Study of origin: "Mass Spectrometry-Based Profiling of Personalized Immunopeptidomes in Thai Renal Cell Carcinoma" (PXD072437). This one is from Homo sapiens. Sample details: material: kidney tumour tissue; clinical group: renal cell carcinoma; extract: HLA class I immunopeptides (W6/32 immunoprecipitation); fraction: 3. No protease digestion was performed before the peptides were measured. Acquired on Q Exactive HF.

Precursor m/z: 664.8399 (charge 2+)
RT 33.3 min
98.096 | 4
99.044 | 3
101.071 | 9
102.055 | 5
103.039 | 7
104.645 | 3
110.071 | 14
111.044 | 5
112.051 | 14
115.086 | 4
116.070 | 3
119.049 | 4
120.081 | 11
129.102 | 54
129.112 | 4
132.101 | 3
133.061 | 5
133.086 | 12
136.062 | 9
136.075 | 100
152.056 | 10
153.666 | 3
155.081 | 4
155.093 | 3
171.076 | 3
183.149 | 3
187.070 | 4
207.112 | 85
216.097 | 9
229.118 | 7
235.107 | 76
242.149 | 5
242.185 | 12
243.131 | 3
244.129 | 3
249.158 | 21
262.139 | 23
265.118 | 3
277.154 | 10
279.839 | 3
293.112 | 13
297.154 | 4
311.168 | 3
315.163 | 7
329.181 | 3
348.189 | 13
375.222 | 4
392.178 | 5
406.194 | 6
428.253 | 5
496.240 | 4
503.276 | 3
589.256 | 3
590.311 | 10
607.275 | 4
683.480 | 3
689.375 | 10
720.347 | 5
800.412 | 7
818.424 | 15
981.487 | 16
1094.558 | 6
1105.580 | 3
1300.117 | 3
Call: AYLYEVSQLKD 99%
Formula: C61H93N13O20 | Calculated monoisotopic mass: 1327.6660 Da | Share of listed intensity explained: 69% | Bonds covered: 8 of 10 | Protein match: Cytosolic non-specific dipeptidase (CNDP2, Q96KP4) | Location: 465-475 | Protein's organism: Homo sapiens | Observed mass: 1327.665 Da
Annotated peaks: imm. Y 136.075 | a2 207.112 | b2 235.107 | y2 262.139 | int(YL-CO) 249.158 | y8 981.487 | y7 818.424 | int(YE) 293.112 | b3 348.189 | int(LK) 242.185 | int(YL) 277.154 | y5 590.311 | y6 689.375 | imm. Q 101.071 | int(SQ) 216.097 | int(VSQ) 315.163 | y7-H2O 800.412 | int(EV) 229.118 | int(LYE) 406.194 | y9 1094.558 | int(YEV) 392.178 | imm. E 102.055 | int(QL) 242.149 | int(VSQ-H2O) 297.154 | y3 375.222 | int(YE-CO) 265.118 | y4 503.276 | int(SQL-H2O) 311.168 | int(SQL) 329.181 | y2-H2O 244.129